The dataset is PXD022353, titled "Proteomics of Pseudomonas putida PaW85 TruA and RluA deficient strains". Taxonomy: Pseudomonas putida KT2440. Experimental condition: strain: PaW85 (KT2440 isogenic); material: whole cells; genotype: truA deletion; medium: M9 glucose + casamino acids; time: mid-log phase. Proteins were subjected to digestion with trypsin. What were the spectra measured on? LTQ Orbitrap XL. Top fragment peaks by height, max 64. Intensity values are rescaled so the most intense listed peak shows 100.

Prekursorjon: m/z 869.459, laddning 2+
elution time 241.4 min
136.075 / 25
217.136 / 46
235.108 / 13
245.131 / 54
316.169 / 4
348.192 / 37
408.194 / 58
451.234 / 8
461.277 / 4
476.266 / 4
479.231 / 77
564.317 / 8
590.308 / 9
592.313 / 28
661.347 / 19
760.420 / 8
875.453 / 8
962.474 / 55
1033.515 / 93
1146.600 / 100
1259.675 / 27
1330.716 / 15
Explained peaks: [(476.266, "y4"), (590.308, "y5 +N"), (661.347, "y6 +A"), (760.420, "y7 +V"), (875.453, "y8 +D"), (962.474, "y9 +S"), (1033.515, "y10 +A"), (1146.600, "y11 +I"), (1259.675, "y12 +I"), (1330.716, "y13 +A"), (245.131, "b2 +ML"), (408.194, "b3 +Y"), (479.231, "b4 +A"), (592.313, "b5 +I"), (217.136, "a2"), (451.234, "a4"), (564.317, "a5"), (235.108, "internal-YA"), (348.192, "internal-LYA"), (461.277, "internal-LYAI"), (136.075, "imm. Y")]
Best hit: MLYAIIASDVANSLEK
Confidence: secure, 99%
Not ruled out: none
Modifications: none; Formula: C77H128N18O25S; Theoretical neutral mass: 1736.9019 Da; Share of listed intensity explained: 99%; Cleavages seen: 11 of 15; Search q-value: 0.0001